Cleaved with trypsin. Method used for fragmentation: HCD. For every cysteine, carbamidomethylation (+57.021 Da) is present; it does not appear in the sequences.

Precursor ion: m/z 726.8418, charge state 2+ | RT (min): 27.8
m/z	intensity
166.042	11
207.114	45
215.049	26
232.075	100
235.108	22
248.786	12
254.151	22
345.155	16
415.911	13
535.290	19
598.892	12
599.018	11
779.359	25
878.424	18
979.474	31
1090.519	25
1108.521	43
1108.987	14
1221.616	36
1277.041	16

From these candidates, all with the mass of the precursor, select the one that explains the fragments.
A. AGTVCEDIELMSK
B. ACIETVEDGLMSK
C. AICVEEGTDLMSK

B, peptide ACIETVEDGLMSK. The counts of b and y ions that match are 0 for A, 8 for B and 2 for C.

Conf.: confident
Fragment matches: 232.075 b2; 1108.521 y10; 1221.616 y11; 979.474 y9; 779.359 y7; 1090.519 y10-H2O; 535.290 y5; 878.424 y8; 345.155 b3